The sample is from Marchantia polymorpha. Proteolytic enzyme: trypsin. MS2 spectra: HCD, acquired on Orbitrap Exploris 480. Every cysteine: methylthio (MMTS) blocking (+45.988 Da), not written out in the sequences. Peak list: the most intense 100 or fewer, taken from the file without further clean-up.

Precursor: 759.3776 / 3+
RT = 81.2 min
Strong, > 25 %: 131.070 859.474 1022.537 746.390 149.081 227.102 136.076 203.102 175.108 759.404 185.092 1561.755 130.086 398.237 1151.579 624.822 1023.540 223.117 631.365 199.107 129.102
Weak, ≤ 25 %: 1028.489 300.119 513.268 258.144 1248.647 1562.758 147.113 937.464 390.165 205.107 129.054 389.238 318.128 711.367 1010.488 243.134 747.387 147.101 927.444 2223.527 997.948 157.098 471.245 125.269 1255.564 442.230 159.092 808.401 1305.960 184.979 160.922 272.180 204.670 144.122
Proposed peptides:
#1 TTDPTKAPDTPEYIDIEIEK 99%
Molecular formula: C100H158N22O38; Calculated mass: 2275.1107 Da; Precursor error: +0.1 ppm; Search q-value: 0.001; Precursor neutral mass: 2275.111 Da
Peak labels: y1-H2O (129.102) | y1-NH3 (130.086) | immonium Y (136.076) | y1 (147.113) | a2 (175.108) | b2-H2O (185.092) | internal-PT (199.107) | b2 (203.102) | internal-PE (227.102) | internal-IE (243.134) | y2-H2O (258.144) | b3-H2O (300.119) | b3 (318.128) | y3 (389.238) | internal-PEY (390.165) | internal-PTKA (398.237) | internal-DPTK (442.230) | internal-IDIE (471.245) | y10²⁺ (624.822) | y5 (631.365) | y6 (746.390) | y6 13C (747.387) | y7 (859.474) | b9 (927.444) | y8 (1022.537) | y8 13C (1023.540) | b10 (1028.489) | y9 (1151.579) | y13 (1561.755) | y13 13C (1562.758)